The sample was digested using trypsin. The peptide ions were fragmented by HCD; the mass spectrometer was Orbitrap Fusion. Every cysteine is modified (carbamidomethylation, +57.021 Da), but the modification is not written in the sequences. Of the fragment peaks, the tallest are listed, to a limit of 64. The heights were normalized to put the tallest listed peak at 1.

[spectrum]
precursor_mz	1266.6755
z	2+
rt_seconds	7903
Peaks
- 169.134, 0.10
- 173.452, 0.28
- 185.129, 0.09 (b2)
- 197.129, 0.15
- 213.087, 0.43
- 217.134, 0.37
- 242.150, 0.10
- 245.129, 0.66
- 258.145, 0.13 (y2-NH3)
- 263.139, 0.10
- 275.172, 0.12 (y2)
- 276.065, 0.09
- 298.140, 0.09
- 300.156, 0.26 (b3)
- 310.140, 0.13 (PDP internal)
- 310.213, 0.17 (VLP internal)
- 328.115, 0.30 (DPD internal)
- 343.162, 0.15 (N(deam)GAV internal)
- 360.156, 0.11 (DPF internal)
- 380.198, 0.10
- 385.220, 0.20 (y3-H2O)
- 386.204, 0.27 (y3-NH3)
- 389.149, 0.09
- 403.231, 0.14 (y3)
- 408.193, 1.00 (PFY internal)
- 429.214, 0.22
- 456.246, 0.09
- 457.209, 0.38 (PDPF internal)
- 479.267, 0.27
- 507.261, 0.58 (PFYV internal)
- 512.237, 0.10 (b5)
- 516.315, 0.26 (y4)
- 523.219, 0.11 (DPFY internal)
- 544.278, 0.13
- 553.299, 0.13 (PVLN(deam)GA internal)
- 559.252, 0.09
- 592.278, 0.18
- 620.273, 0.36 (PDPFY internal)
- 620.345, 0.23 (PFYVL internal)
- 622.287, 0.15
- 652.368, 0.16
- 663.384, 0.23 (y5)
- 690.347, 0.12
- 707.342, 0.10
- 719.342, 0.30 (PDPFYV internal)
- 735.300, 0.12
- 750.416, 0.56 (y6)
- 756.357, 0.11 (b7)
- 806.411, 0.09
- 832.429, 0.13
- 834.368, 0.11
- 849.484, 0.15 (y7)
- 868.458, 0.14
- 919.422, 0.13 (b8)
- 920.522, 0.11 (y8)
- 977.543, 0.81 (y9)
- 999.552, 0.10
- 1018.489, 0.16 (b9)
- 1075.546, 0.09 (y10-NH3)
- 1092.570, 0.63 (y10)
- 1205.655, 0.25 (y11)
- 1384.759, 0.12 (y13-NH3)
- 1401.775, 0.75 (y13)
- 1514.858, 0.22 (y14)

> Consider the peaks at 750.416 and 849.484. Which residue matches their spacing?
Gap: 99.068 | Match: valine (V) | Residue mass: 99.068

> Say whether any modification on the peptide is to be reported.
Yes, the peptide carries deamidation on N14.

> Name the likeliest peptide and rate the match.
- LADPDPFYVLPVLN(deam)GAVSFLQQK - 99%

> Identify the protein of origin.
Membrane protein insertase YidC (yidC, Q8RHA4), residues 128 to 150.